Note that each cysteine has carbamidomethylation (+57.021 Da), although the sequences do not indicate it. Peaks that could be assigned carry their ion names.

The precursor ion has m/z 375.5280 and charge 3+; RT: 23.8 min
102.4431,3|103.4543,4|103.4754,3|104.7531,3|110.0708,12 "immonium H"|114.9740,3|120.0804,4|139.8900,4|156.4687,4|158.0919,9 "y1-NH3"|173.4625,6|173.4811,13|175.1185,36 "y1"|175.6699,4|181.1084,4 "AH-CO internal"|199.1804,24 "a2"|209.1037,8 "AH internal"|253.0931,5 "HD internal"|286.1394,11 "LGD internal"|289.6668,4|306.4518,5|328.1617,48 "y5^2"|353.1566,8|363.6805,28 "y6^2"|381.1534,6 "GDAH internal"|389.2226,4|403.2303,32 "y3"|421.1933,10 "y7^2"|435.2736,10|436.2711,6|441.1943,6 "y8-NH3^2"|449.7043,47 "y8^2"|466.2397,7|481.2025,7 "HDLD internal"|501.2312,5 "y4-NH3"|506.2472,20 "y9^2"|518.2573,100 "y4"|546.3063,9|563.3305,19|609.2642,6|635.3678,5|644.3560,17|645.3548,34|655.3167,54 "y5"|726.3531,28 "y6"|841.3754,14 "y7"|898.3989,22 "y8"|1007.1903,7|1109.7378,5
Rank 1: ILGDAHDLDR
Confidence: near certain, 99%
Chemical formula: C47H77N15O17; Monoisotopic mass: 1123.5622 Da; Mass error: -0.0 ppm; Matched intensity: 73%; Bond coverage: 8 of 9; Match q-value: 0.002; Measured neutral mass: 1123.562 Da; Specificity: one end was not made by the enzyme; Order not shown by the fragments: L8-D9

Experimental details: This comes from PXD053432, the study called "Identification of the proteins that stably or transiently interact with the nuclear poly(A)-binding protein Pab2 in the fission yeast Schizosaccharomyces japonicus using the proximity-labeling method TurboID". Biological source: Schizosaccharomyces japonicus. Cells lysed in RIPA buffer; biotinylated proteins captured on streptavidin beads, trypsin-digested, desalted on SOLAµ plates; label-free nanoLC-MS/MS (Easy-nLC 1200, 60-min C18 gradient) on Orbitrap Fusion; MaxQuant search. Cleaved with trypsin. MS instrument: Orbitrap Fusion | fragmentation: HCD.